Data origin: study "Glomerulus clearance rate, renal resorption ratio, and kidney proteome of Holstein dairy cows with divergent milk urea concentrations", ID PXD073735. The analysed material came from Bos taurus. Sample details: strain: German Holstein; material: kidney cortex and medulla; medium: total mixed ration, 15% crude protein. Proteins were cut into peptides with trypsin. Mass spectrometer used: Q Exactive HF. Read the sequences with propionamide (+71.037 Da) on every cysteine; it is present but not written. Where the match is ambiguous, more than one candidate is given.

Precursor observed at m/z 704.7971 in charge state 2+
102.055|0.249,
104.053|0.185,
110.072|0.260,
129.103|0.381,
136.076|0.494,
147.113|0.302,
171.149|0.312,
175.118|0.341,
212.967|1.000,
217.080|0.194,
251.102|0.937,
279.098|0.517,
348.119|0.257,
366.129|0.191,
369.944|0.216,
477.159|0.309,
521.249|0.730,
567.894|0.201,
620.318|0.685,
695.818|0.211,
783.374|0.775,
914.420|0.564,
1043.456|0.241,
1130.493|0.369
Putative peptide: DYSEMYVTCAR (0.99)
Mods: only the fixed ones
Chemical formula: C59H89N15O21S2
Monoisotopic mass: 1407.5799 Da
Precursor error: -0.2 ppm
Matched intensity: 71%
Protein's organism: Bos taurus
Residues whose order the peaks leave open: D1-Y2, T8-A10
Fragment assignments: 102.055 -> imm E, 104.053 -> imm M, 136.076 -> imm Y, 175.118 -> y1, 217.080 -> internal SE, 251.102 -> a2, 279.098 -> b2, 348.119 -> b3-H2O, 366.129 -> b3, 477.159 -> b4-H2O, 521.249 -> y4, 620.318 -> y5, 783.374 -> y6, 914.420 -> y7, 1043.456 -> y8, 1130.493 -> y9